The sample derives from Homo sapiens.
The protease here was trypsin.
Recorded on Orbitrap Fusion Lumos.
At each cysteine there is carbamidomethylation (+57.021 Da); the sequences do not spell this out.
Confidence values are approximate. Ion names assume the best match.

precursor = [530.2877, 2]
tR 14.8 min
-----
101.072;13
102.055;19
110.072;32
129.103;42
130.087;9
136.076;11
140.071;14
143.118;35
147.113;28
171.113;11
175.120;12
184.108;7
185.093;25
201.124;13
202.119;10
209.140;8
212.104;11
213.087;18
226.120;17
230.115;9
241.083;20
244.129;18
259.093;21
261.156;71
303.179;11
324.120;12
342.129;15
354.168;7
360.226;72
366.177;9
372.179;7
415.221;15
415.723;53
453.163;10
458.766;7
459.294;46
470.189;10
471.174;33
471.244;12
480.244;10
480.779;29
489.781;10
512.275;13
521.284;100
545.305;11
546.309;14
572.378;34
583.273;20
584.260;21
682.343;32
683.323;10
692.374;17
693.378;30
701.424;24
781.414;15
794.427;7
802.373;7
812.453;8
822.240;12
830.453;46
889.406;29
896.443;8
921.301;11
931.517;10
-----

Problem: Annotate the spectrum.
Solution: 147.113 [y1 +K] | 261.156 [y2 +N] | 360.226 [y3 +V] | 459.294 [y4 +V] | 572.378 [y5 +L] | 701.424 [y6 +E] | 931.517 [y8 +TE] | 230.115 [b2 +QT] | 129.103 [y1-H2O] | 130.087 [y1-NH3] | 244.129 [y2-NH3] | 812.453 [y7-H2O] | 212.104 [b2-H2O] | 213.087 [b2-NH3] | 342.129 [b3-NH3] | 470.189 [b4-H2O] | 471.174 [b4-NH3] | 583.273 [b5-H2O] | 584.260 [b5-NH3] | 682.343 [b6-H2O] | 683.323 [b6-NH3] | 781.414 [b7-H2O] | 896.443 [b8-NH3] | 101.072 [a1] | 202.119 [a2] | 521.284 [parent-H2O++] | 241.083 [EE-H2O internal] | 259.093 [EE internal] | 354.168 [EEL-H2O internal] | 372.179 [EEL internal] | 471.244 [EELV internal] | 102.055 [imm(E)]

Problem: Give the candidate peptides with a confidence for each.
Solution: QTEELVVNK (confidence 0.99)

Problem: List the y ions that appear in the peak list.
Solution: y1, y2, y3, y4, y5, y6 and y8.

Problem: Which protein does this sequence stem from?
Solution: Semenogelin-2 (SEMG2, Q02383), residues 197 to 205.

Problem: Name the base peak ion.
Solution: The peak at m/z 521.284 comes from parent-H2O++, that is, the whole peptide after loss of water.